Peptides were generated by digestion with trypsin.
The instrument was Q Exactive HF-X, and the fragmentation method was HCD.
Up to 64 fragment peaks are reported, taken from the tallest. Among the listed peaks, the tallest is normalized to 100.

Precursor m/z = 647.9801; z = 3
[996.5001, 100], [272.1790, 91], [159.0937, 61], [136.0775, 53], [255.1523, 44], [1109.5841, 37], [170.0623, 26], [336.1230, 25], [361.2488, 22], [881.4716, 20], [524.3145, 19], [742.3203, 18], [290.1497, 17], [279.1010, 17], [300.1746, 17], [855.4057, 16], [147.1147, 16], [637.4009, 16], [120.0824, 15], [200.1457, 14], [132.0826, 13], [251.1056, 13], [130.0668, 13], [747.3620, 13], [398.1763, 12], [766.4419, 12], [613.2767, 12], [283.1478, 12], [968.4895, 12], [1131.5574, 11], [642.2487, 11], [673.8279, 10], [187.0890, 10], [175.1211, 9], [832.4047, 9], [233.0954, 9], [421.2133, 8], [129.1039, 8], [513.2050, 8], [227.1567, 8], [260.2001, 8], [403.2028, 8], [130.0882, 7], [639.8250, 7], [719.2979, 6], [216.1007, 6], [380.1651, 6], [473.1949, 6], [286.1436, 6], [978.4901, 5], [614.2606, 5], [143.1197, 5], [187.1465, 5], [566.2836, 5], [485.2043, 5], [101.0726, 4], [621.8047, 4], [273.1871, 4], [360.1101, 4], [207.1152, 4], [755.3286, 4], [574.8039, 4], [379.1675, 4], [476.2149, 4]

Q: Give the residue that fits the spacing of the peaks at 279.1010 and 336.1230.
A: Observed difference: 57.0220. Matching residue: glycine (G). Residue mass: 57.0215.

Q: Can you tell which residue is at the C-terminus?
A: Arginine [R].

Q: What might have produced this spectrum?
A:
  YDGLFSQYLIEHADDR, probability 99%

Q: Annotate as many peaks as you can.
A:
mz,ion
175.1211,y1
290.1497,y2
476.2149,y4
613.2767,y5
742.3203,y6
855.4057,y7
968.4895,y8
1131.5574,y9
566.2836,y9(2+)
673.8279,y11(2+)
747.3620,y12(2+)
279.1010,b2
336.1230,b3
621.8047,y10-NH3(2+)
251.1056,a2
286.1436,internal DGL
379.1675,internal SQY
101.0726,imm. Q
120.0824,imm. F
136.0775,imm. Y

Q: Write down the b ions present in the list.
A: b2 and b3.

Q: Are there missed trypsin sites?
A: Zero missed sites.

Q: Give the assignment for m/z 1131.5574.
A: You are looking at y9 at m/z 1131.5574, which corresponds to the last 9 residues (YLIEHADDR), charge 1+.

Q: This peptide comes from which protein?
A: ABC-F family ATP-binding cassette domain-containing protein (KII88_07910, A0AB35G1C3, Leuconostoc gelidum), residues 520 to 535 (other genes whose proteins hold it: 2).